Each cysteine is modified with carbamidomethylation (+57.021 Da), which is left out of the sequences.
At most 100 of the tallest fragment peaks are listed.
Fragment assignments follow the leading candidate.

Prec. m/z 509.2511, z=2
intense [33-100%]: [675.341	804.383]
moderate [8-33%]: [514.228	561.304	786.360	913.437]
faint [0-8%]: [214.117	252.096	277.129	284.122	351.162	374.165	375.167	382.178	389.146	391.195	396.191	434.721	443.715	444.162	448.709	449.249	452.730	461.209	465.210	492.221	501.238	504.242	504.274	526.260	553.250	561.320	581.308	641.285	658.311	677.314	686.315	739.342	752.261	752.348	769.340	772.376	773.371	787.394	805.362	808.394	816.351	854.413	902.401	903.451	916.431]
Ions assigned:
804.383  y7
675.341  y6
786.360  y7-H2O
561.304  y5
514.228  b5
391.195  y3
903.451  y8
504.274  y4
214.117  b2
443.715  y8-NH3 2+
658.311  y6-NH3
374.165  y3-NH3
First choice: NVENGISER (confidence 0.99)
Modified residues: none | Error: -1.0 ppm | Share of listed intensity explained: 65% | Bond coverage: 6 of 8 | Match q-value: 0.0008 | Neutral mass: 1016.488 Da | Order not fixed by the main ion series: S7-R9

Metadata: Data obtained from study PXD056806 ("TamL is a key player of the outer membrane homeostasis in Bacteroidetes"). Material from Flavobacterium johnsoniae was analysed. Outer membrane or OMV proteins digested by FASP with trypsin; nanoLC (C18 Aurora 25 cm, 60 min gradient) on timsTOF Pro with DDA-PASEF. Sample conditions: medium: CYE medium. Digestion was done with trypsin. Data acquired on timsTOF Pro.